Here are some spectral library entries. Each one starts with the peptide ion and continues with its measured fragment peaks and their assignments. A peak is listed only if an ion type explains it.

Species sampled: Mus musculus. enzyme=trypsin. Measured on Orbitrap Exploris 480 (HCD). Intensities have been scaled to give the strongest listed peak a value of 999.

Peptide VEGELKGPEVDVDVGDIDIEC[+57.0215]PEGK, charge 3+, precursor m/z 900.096
129.102/299 [y(1)-H2O]
147.112/67 [y(1)]
187.107/282 [y(2)-NH3]
201.123/634 [a(2)]
204.134/271 [y(2)]
215.102/292 [internal VD]
227.102/110 [internal PE]
229.118/667 [b(2)]
242.186/72 [internal LK]
272.125/128 [internal DVG]
284.124/101 [internal GPE]
286.139/144 [b(3)]
330.129/175 [internal DVD]
333.177/61 [y(3)]
412.219/156 [y(4)-H2O]
415.182/173 [b(4)]
429.196/167 [internal EGEL]
430.230/999 [y(4)]
528.265/155 [b(5)]
572.247/79 [y(5)-H2O]
573.234/93 [y(5)-NH3]
577.290/310 [b(11)^2+]
590.259/568 [y(5)]
684.339/245 [b(13)^2+]
701.289/94 [y(6)-H2O]
713.389/133 [b(7)]
719.302/466 [y(6)]
810.436/94 [b(8)]
832.385/337 [y(7)]
939.477/219 [b(9)]
947.412/755 [y(8)]
1038.544/213 [b(10)]
1060.498/227 [y(9)]
1153.572/428 [b(11)]
1175.525/207 [y(10)]
1232.546/775 [y(11)]
1252.638/122 [b(12)]
1331.617/117 [y(12)]
1367.671/383 [b(13)]
1446.642/128 [y(13)]
ID confidence: secure

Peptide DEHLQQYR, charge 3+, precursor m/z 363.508
110.071/999 [imm. H]
112.087/75 [imm. R-NH3]
136.075/357 [imm. Y]
158.093/161 [y(1)-NH3]
175.119/879 [y(1)]
217.082/83 [a(2)]
223.155/124 [internal HL-CO]
249.098/230 [internal EH-H2O]
251.150/182 [internal HL]
267.107/141 [internal EH]
321.157/93 [y(2)-NH3]
338.182/501 [y(2)]
382.134/465 [b(3)]
414.210/68 [y(6)-NH3^2+]
422.730/48 [y(6)^2+]
449.215/541 [y(3)-NH3]
466.240/345 [y(3)]
495.221/92 [b(4)]
577.273/200 [y(4)-NH3]
594.295/131 [y(4)]
623.277/51 [b(5)]
690.352/113 [y(5)-NH3]
707.388/110 [y(5)]
ID confidence: secure